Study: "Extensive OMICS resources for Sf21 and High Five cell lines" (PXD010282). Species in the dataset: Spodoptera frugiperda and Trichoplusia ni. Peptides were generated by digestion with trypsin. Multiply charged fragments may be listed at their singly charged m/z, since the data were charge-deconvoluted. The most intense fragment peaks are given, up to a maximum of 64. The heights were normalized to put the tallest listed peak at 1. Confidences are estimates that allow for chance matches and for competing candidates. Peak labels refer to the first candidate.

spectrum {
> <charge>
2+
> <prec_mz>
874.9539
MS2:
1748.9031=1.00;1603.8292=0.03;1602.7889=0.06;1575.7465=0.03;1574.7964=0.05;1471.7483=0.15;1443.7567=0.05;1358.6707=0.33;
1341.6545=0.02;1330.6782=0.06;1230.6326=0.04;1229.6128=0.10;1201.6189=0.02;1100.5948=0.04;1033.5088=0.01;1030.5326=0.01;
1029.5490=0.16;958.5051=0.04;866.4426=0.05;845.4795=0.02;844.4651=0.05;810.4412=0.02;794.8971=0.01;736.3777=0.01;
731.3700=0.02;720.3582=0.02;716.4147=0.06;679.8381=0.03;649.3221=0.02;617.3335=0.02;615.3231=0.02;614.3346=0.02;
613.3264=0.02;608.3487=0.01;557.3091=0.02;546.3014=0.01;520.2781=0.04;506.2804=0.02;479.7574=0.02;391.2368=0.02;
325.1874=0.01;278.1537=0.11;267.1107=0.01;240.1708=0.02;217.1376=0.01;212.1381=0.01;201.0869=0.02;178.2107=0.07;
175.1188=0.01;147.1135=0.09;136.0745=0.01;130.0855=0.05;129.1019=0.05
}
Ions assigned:
147.11: y1 +K
278.15: y2 +M
391.24: y3 +L
520.28: y4 +E
649.32: y5 +E
720.36: y6 +A
1033.51: y9 +QNA
810.44: y14^2
546.30: b4
617.33: b5 +A
716.41: b6 +V
844.47: b7 +Q
958.51: b8 +N
479.76: b8^2
1029.55: b9 +A
1100.59: b10 +A
1229.61: b11 +E
615.32: b11^2
1358.67: b12 +E
679.84: b12^2
1471.75: b13 +L
736.38: b13^2
1602.79: b14 +M
129.10: y1-H2O
130.09: y1-NH3
506.28: b9-H2O^2
1341.65: b12-NH3
1330.68: a12
1443.76: a13
1574.80: a14
866.44: precursor-NH3^2
1748.90: precursor
201.09: internal-AE
Proposed peptides:
* ERLFAVQNAAEELMK [almost certain]
Modifications: none
Molecular formula: C76H125N21O24S
Error: +0.3 ppm
Explained intensity: 87%
Bond coverage: 12 of 14
Measured neutral mass: 1747.893 Da
Order not shown by the fragments: R2-F4